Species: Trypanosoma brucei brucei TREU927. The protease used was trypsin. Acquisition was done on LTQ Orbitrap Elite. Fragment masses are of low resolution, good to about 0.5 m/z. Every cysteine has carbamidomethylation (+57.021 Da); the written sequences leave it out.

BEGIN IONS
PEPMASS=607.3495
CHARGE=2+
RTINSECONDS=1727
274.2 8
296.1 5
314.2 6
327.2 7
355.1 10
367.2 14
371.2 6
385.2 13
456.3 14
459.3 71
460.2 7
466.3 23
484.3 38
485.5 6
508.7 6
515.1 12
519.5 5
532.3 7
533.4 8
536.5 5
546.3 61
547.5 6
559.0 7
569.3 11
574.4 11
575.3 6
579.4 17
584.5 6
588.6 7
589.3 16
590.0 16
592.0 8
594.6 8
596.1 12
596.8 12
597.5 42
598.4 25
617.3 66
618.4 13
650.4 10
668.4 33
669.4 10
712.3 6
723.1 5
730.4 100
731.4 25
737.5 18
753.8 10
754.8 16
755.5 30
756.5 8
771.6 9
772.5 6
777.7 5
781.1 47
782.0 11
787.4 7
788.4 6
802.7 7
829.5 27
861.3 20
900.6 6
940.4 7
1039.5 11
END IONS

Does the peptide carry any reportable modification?
No reportable modification.

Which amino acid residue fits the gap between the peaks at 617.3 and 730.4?
Between the peaks lies a gap of 113.1, matching leucine or isoleucine (L/I), for which the residue mass is 113.1.

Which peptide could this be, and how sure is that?
EALAVIASGQVR
Confidence: confident

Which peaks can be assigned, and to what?
y2 = 274.2, b3-H2O = 296.1, b3 = 314.2, b4-H2O = 367.2, b4 = 385.2, a5 = 456.3, y4 = 459.3, y4 isotope = 460.2, b5-H2O = 466.3, b5 = 484.3, y5 = 546.3, y5 isotope = 547.5, b6-H2O = 579.4, b6 = 597.5, y6 = 617.3, y6 isotope = 618.4, b7-H2O = 650.4, b7 = 668.4, b7 isotope = 669.4, y7 = 730.4, y7 isotope = 731.4, b8-H2O = 737.5, b8 = 755.5, b8 isotope = 756.5, y8 = 829.5, y9 = 900.6, b10 = 940.4, b11 = 1039.5